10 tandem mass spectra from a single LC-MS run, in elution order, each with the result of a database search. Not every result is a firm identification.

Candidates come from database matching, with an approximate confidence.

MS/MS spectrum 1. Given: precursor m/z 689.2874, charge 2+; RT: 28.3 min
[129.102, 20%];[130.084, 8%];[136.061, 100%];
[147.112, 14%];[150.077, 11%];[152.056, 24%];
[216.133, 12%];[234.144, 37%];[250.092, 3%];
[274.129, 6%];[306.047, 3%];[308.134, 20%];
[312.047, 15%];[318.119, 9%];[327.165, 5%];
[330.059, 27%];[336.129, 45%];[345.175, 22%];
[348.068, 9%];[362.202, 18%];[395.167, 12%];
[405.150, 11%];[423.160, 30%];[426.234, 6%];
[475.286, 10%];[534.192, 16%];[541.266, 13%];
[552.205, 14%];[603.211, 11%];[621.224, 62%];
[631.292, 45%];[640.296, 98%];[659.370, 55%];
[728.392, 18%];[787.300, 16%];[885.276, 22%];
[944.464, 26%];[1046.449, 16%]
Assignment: (-17.03)-QSHSES(+79.97)PSLQSK
Confidence: very high, 99%
Peak annotations:
[129.102, 20%] = y1-H2O;[130.084, 8%] = y1-NH3;[136.061, 100%] = unassigned;
[147.112, 14%] = y1;[150.077, 11%] = unassigned;[152.056, 24%] = unassigned;
[216.133, 12%] = y2-H2O;[234.144, 37%] = y2;[250.092, 3%] = unassigned;
[274.129, 6%] = unassigned;[306.047, 3%] = unassigned;[308.134, 20%] = a3;
[312.047, 15%] = unassigned;[318.119, 9%] = b3-H2O;[327.165, 5%] = unassigned;
[330.059, 27%] = unassigned;[336.129, 45%] = b3;[345.175, 22%] = y3-NH3;
[348.068, 9%] = unassigned;[362.202, 18%] = y3;[395.167, 12%] = a4;
[405.150, 11%] = b4-H2O;[423.160, 30%] = b4;[426.234, 6%] = int. PSLQ;
[475.286, 10%] = y4;[534.192, 16%] = b5-H2O;[541.266, 13%] = y10-H3PO4²⁺;
[552.205, 14%] = b5;[603.211, 11%] = unassigned;[621.224, 62%] = b6-H3PO4;
[631.292, 45%] = unassigned;[640.296, 98%] = precursor-H3PO4²⁺;[659.370, 55%] = y6;
[728.392, 18%] = y7-H3PO4;[787.300, 16%] = unassigned;[885.276, 22%] = b8-H2O;
[944.464, 26%] = y9-H3PO4;[1046.449, 16%] = b10-H3PO4

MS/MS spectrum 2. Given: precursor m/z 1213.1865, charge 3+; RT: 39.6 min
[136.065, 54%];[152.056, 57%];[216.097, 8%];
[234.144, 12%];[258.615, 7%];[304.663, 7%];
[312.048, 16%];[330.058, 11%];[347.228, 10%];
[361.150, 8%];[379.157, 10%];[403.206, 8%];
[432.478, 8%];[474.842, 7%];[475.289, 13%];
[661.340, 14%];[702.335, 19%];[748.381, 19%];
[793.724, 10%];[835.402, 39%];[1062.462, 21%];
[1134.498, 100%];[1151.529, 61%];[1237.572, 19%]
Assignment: QSYAPAPHPMAPPS(+79.97)PSTNSSSNNSSNNSSGEQLSK
Confidence: low, 40%
Next best: QSYAPAPHPMAPPSPSTNSSS(+79.97)NNSSNNSSGEQLSK (very low, 10%); QSYAPAPHPMAPPSPSTNSS(+79.97)SNNSSNNSSGEQLSK (very low, 10%); QSYAPAPHPMAPPSPSTNS(+79.97)SSNNSSNNSSGEQLSK (very low, 10%); something unlisted (very low, 30%)
The site of the modification is ambiguous.
Peak annotations for the first candidate:
[136.065, 54%] = unassigned;[152.056, 57%] = unassigned;[216.097, 8%] = b2;
[234.144, 12%] = y2;[258.615, 7%] = unassigned;[304.663, 7%] = unassigned;
[312.048, 16%] = unassigned;[330.058, 11%] = unassigned;[347.228, 10%] = y3;
[361.150, 8%] = b3-H2O;[379.157, 10%] = b3;[403.206, 8%] = int. PAPH;
[432.478, 8%] = unassigned;[474.842, 7%] = unassigned;[475.289, 13%] = y4;
[661.340, 14%] = y6;[702.335, 19%] = unassigned;[748.381, 19%] = y7;
[793.724, 10%] = unassigned;[835.402, 39%] = y8;[1062.462, 21%] = b10-H2O;
[1134.498, 100%] = b11-NH3;[1151.529, 61%] = b11;[1237.572, 19%] = y12

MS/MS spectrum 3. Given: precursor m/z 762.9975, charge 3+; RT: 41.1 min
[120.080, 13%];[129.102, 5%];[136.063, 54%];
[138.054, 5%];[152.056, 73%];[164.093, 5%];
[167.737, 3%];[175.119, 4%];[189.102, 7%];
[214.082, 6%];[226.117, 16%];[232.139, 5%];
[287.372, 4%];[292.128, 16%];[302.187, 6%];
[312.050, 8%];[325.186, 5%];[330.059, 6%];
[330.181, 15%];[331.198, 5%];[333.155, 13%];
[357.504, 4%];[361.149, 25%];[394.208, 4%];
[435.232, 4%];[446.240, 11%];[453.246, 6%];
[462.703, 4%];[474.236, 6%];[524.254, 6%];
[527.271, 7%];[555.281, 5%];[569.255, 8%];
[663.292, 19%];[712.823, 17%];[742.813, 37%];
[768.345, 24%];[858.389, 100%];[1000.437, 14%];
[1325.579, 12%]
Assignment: SGS(+79.97)FIYQVSTHEQSESAHGR
Confidence: low, 40%
Next best: S(+79.97)GSFIYQVSTHEQSESAHGR (very low, 30%); S(+79.97)GSFLYQVSTHEQSESAHGR (very low, 30%)
Peak annotations for the first candidate:
[120.080, 13%] = imm(F);[129.102, 5%] = unassigned;[136.063, 54%] = unassigned;
[138.054, 5%] = unassigned;[152.056, 73%] = unassigned;[164.093, 5%] = unassigned;
[167.737, 3%] = unassigned;[175.119, 4%] = y1;[189.102, 7%] = unassigned;
[214.082, 6%] = b3-H3PO4;[226.117, 16%] = unassigned;[232.139, 5%] = y2;
[287.372, 4%] = unassigned;[292.128, 16%] = int. YQ;[302.187, 6%] = unassigned;
[312.050, 8%] = unassigned;[325.186, 5%] = unassigned;[330.059, 6%] = unassigned;
[330.181, 15%] = unassigned;[331.198, 5%] = unassigned;[333.155, 13%] = unassigned;
[357.504, 4%] = unassigned;[361.149, 25%] = b4-H3PO4;[394.208, 4%] = unassigned;
[435.232, 4%] = unassigned;[446.240, 11%] = unassigned;[453.246, 6%] = unassigned;
[462.703, 4%] = unassigned;[474.236, 6%] = b5-H3PO4;[524.254, 6%] = unassigned;
[527.271, 7%] = y5;[555.281, 5%] = unassigned;[569.255, 8%] = y10²⁺;
[663.292, 19%] = y12²⁺;[712.823, 17%] = y13²⁺;[742.813, 37%] = unassigned;
[768.345, 24%] = y14-NH3²⁺;[858.389, 100%] = y15²⁺;[1000.437, 14%] = y9;
[1325.579, 12%] = y12

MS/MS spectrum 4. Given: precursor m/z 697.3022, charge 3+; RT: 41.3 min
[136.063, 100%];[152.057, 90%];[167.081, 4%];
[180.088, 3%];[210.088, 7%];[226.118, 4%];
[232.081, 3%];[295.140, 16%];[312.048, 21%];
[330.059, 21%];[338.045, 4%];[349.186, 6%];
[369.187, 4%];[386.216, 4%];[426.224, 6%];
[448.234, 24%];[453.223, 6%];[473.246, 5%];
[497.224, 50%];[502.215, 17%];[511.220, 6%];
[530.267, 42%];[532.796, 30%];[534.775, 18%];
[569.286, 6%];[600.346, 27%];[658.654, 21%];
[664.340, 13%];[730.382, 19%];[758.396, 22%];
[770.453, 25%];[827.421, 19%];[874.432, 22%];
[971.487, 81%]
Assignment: RTS(+79.97)ETSIS(+79.97)PPGSSIGSPNR
Confidence: very low, 30%
Next best: RTSETS(+79.97)IS(+79.97)PPGSSIGSPNR (very low, 20%); RTSET(+79.97)SIS(+79.97)PPGSSIGSPNR (very low, 20%); RT(+79.97)SETSIS(+79.97)PPGSSIGSPNR (very low, 15%)
The site of the modification is ambiguous.
Peak annotations for the first candidate:
[136.063, 100%] = unassigned;[152.057, 90%] = unassigned;[167.081, 4%] = unassigned;
[180.088, 3%] = unassigned;[210.088, 7%] = unassigned;[226.118, 4%] = unassigned;
[232.081, 3%] = unassigned;[295.140, 16%] = unassigned;[312.048, 21%] = unassigned;
[330.059, 21%] = unassigned;[338.045, 4%] = unassigned;[349.186, 6%] = unassigned;
[369.187, 4%] = y3-NH3;[386.216, 4%] = y3;[426.224, 6%] = unassigned;
[448.234, 24%] = unassigned;[453.223, 6%] = unassigned;[473.246, 5%] = y4;
[497.224, 50%] = unassigned;[502.215, 17%] = unassigned;[511.220, 6%] = b9-H3PO4²⁺;
[530.267, 42%] = y5;[532.796, 30%] = unassigned;[534.775, 18%] = y11²⁺;
[569.286, 6%] = y12-H3PO4²⁺;[600.346, 27%] = unassigned;[658.654, 21%] = unassigned;
[664.340, 13%] = unassigned;[730.382, 19%] = y7;[758.396, 22%] = unassigned;
[770.453, 25%] = unassigned;[827.421, 19%] = unassigned;[874.432, 22%] = y9;
[971.487, 81%] = y10

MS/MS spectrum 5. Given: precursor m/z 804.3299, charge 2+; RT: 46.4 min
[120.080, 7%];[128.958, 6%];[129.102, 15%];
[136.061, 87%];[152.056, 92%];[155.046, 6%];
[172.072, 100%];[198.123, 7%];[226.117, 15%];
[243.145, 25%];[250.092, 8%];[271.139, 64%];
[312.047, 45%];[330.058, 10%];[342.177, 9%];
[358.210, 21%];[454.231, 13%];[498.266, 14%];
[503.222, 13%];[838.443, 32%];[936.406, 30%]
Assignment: GNVFSS(+79.97)PTAAGT(+79.97)PNK
Confidence: moderate, 75%
Next best: GNVFS(+79.97)SPTAAGT(+79.97)PNK (very low, 10%); something unlisted (very low, 15%)
The site of the modification is ambiguous.
Peak annotations for the first candidate:
[120.080, 7%] = imm(F);[128.958, 6%] = unassigned;[129.102, 15%] = y1-H2O;
[136.061, 87%] = unassigned;[152.056, 92%] = unassigned;[155.046, 6%] = b2-NH3;
[172.072, 100%] = b2;[198.123, 7%] = unassigned;[226.117, 15%] = unassigned;
[243.145, 25%] = a3;[250.092, 8%] = unassigned;[271.139, 64%] = b3;
[312.047, 45%] = unassigned;[330.058, 10%] = unassigned;[342.177, 9%] = unassigned;
[358.210, 21%] = y3;[454.231, 13%] = unassigned;[498.266, 14%] = y5-H3PO4;
[503.222, 13%] = y10-H3PO4²⁺;[838.443, 32%] = y9-H3PO4;[936.406, 30%] = y9

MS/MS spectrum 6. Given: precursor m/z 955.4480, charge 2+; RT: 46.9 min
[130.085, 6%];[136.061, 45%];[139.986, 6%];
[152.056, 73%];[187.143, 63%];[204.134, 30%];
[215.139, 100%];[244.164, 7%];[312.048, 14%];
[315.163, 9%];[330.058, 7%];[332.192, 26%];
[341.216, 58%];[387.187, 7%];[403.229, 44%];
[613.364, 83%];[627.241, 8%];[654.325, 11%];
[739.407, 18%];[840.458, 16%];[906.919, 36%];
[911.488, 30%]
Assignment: TLLTGDGGGEATGS(+79.97)PLAQGK
Confidence: high, 90%
Peak annotations:
[130.085, 6%] = y1-NH3;[136.061, 45%] = unassigned;[139.986, 6%] = unassigned;
[152.056, 73%] = unassigned;[187.143, 63%] = a2;[204.134, 30%] = y2;
[215.139, 100%] = b2;[244.164, 7%] = unassigned;[312.048, 14%] = unassigned;
[315.163, 9%] = y3-NH3;[330.058, 7%] = unassigned;[332.192, 26%] = y3;
[341.216, 58%] = unassigned;[387.187, 7%] = int. LTGD;[403.229, 44%] = y4;
[613.364, 83%] = y6;[627.241, 8%] = unassigned;[654.325, 11%] = unassigned;
[739.407, 18%] = y8-H3PO4;[840.458, 16%] = y9-H3PO4;[906.919, 36%] = unassigned;
[911.488, 30%] = y10-H3PO4

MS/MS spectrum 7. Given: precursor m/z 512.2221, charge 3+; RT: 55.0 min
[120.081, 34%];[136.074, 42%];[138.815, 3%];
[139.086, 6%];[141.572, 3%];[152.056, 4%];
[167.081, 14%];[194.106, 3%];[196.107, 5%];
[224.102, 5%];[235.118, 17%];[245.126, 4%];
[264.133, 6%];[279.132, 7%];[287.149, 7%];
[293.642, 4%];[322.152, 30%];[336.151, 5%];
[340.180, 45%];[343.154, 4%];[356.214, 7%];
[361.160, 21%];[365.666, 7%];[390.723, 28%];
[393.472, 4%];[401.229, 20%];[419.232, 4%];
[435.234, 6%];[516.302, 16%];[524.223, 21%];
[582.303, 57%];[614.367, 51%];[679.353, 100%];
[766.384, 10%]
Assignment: GS(+79.97)PHYFSPFRPY
Confidence: very high, 99%
Peak annotations:
[120.081, 34%] = imm(F);[136.074, 42%] = imm(Y);[138.815, 3%] = unassigned;
[139.086, 6%] = unassigned;[141.572, 3%] = unassigned;[152.056, 4%] = unassigned;
[167.081, 14%] = unassigned;[194.106, 3%] = unassigned;[196.107, 5%] = unassigned;
[224.102, 5%] = b3-H3PO4;[235.118, 17%] = int. PH;[245.126, 4%] = int. PF;
[264.133, 6%] = unassigned;[279.132, 7%] = y2;[287.149, 7%] = unassigned;
[293.642, 4%] = unassigned;[322.152, 30%] = unassigned;[336.151, 5%] = b6-H3PO4²⁺;
[340.180, 45%] = y5²⁺;[343.154, 4%] = unassigned;[356.214, 7%] = unassigned;
[361.160, 21%] = b4-H3PO4;[365.666, 7%] = unassigned;[390.723, 28%] = unassigned;
[393.472, 4%] = unassigned;[401.229, 20%] = int. PFR;[419.232, 4%] = unassigned;
[435.234, 6%] = y3;[516.302, 16%] = unassigned;[524.223, 21%] = b5-H3PO4;
[582.303, 57%] = y4;[614.367, 51%] = unassigned;[679.353, 100%] = y5;
[766.384, 10%] = y6

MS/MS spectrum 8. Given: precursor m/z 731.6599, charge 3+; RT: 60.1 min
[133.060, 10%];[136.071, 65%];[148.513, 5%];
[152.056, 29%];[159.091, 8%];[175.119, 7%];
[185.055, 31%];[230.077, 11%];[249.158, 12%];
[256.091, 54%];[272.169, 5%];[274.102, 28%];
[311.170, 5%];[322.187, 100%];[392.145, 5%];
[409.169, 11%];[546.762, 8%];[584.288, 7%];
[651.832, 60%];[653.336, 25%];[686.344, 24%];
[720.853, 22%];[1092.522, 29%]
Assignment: DSAYISSS(+79.97)PLGSHQVFDFR
Confidence: high, 85%
Next best: something unlisted (very low, 15%)
Peak annotations:
[133.060, 10%] = unassigned;[136.071, 65%] = unassigned;[148.513, 5%] = unassigned;
[152.056, 29%] = unassigned;[159.091, 8%] = unassigned;[175.119, 7%] = y1;
[185.055, 31%] = b2-H2O;[230.077, 11%] = unassigned;[249.158, 12%] = unassigned;
[256.091, 54%] = b3-H2O;[272.169, 5%] = unassigned;[274.102, 28%] = b3;
[311.170, 5%] = unassigned;[322.187, 100%] = y2;[392.145, 5%] = unassigned;
[409.169, 11%] = unassigned;[546.762, 8%] = y9²⁺;[584.288, 7%] = y4;
[651.832, 60%] = y11²⁺;[653.336, 25%] = unassigned;[686.344, 24%] = y12-H3PO4²⁺;
[720.853, 22%] = unassigned;[1092.522, 29%] = y9

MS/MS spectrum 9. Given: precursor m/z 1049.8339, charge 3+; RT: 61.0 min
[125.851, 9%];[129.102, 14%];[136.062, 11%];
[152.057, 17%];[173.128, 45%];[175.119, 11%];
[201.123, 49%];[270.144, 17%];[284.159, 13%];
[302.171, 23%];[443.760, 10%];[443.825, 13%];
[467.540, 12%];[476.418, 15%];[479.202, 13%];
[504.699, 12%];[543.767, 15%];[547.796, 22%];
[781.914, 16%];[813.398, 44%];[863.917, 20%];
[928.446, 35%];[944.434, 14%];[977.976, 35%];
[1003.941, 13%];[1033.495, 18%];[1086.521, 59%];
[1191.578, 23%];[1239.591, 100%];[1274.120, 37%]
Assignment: TVSLT(+79.97)PSPTTQVETPDLVDHDNTSPLFR
Confidence: low, 40%
Next best: TVSLTPS(+79.97)PTTQVETPDLVDHDNTSPLFR (very low, 30%); TVS(+79.97)LTPSPTTQVETPDLVDHDNTSPLFR (very low, 15%)
The site of the modification is ambiguous.
Peak annotations for the first candidate:
[125.851, 9%] = unassigned;[129.102, 14%] = unassigned;[136.062, 11%] = unassigned;
[152.057, 17%] = unassigned;[173.128, 45%] = a2;[175.119, 11%] = y1;
[201.123, 49%] = b2;[270.144, 17%] = b3-H2O;[284.159, 13%] = unassigned;
[302.171, 23%] = unassigned;[443.760, 10%] = unassigned;[443.825, 13%] = unassigned;
[467.540, 12%] = unassigned;[476.418, 15%] = unassigned;[479.202, 13%] = unassigned;
[504.699, 12%] = unassigned;[543.767, 15%] = y9²⁺;[547.796, 22%] = unassigned;
[781.914, 16%] = unassigned;[813.398, 44%] = y14²⁺;[863.917, 20%] = y15²⁺;
[928.446, 35%] = y16²⁺;[944.434, 14%] = unassigned;[977.976, 35%] = y17²⁺;
[1003.941, 13%] = unassigned;[1033.495, 18%] = y18-NH3²⁺;[1086.521, 59%] = y9;
[1191.578, 23%] = y21²⁺;[1239.591, 100%] = unassigned;[1274.120, 37%] = unassigned

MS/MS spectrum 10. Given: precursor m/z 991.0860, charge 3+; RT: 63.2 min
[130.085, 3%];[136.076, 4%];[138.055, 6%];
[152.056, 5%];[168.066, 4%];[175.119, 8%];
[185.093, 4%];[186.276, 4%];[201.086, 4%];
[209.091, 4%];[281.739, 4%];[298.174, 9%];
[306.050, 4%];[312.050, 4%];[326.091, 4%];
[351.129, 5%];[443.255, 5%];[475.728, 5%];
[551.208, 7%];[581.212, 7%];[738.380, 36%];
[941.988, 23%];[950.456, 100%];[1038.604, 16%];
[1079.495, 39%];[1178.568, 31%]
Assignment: EHNSMWASLSS(+79.97)PDAEAVEPDFSSIER
Confidence: very low, 35%
Next best: EHNSMWASLS(+79.97)SPDAEAVEPDFSSIER (very low, 10%); EHNSMWAS(+79.97)LSSPDAEAVEPDFSSIER (very low, 10%); EHNS(+79.97)MWASLSSPDAEAVEPDFSSIER (very low, 5%); something unlisted (low, 40%)
The site of the modification is ambiguous.
Peak annotations for the first candidate:
[130.085, 3%] = unassigned;[136.076, 4%] = unassigned;[138.055, 6%] = unassigned;
[152.056, 5%] = unassigned;[168.066, 4%] = unassigned;[175.119, 8%] = y1;
[185.093, 4%] = unassigned;[186.276, 4%] = unassigned;[201.086, 4%] = int. AE;
[209.091, 4%] = unassigned;[281.739, 4%] = unassigned;[298.174, 9%] = unassigned;
[306.050, 4%] = unassigned;[312.050, 4%] = unassigned;[326.091, 4%] = unassigned;
[351.129, 5%] = unassigned;[443.255, 5%] = unassigned;[475.728, 5%] = y8²⁺;
[551.208, 7%] = unassigned;[581.212, 7%] = b5-H2O;[738.380, 36%] = y6;
[941.988, 23%] = unassigned;[950.456, 100%] = y8;[1038.604, 16%] = unassigned;
[1079.495, 39%] = y9;[1178.568, 31%] = y10

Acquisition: Species of origin: Homo sapiens. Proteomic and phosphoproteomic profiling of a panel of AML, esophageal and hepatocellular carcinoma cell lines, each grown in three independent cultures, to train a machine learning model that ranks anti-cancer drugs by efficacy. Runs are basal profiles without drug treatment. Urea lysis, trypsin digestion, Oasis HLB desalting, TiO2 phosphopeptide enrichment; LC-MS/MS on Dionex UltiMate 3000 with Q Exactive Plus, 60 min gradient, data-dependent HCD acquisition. Conditions of this sample: material: cancer cell line. For digestion, trypsin was used. Data acquired on Q Exactive Plus.